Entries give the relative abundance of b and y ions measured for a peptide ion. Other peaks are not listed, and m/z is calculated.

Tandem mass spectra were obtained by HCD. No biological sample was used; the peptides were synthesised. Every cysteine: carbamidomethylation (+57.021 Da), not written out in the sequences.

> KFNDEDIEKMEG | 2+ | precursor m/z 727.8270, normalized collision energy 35
205.082 25 y2
276.171 31 b2
336.122 37 y3
390.214 19 b3
464.217 75 y4
505.241 50 b4
593.260 19 y5
625.790 19 b10²⁺
634.283 31 b5
690.311 12 b11²⁺
749.310 100 b6
862.394 62 b7
991.437 94 b8
1119.532 19 b9
1179.483 6 y10

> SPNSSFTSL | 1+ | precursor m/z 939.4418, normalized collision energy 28
185.092 33 b2
219.134 11 y2
299.135 84 b3
320.182 15 y3
386.167 100 b4
467.250 11 y4
473.199 80 b5
554.282 4 y5
620.267 68 b6
641.314 12 y6
721.315 65 b7
808.347 29 b8
852.410 21 y8

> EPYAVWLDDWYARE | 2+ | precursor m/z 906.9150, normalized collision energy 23
227.103 3 b2
304.162 10 y2
375.199 17 y3
461.203 12 b4
538.262 18 y4
560.271 28 b5
627.283 5 y9²⁺
724.341 11 y5
746.351 11 b6
833.388 6 b13²⁺
839.368 10 y6
842.394 5 y13²⁺
859.435 5 b7
954.395 43 y7
1067.479 49 y8
1253.559 100 y9
1352.627 23 y10
1423.664 6 y11

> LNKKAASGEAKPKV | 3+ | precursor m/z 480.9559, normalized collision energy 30
228.134 30 b2
236.168 2 y4²⁺
246.181 15 y2
343.234 3 y3
356.229 5 b3
471.329 79 y4
543.319 97 y11²⁺
607.367 100 y12²⁺
664.388 33 y13²⁺
815.462 1 y8
886.499 2 y9
957.536 2 y10
1085.631 6 y11

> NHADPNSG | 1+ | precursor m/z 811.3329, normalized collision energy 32
252.109 94 b2
323.146 46 b3
374.167 30 y4
438.173 100 b4
489.194 8 y5
535.226 3 b5
649.269 4 b6
697.290 12 y7
736.301 4 b7

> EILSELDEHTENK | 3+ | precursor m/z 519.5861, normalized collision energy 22
243.134 7 b2
261.156 2 y2
379.177 2 y6²⁺
436.691 6 y7²⁺
491.246 2 y4
493.233 18 y8²⁺
557.754 22 y9²⁺
601.270 100 y10²⁺
628.305 1 y5
648.801 3 b11²⁺
657.812 56 y11²⁺
872.374 2 y7
985.458 1 y8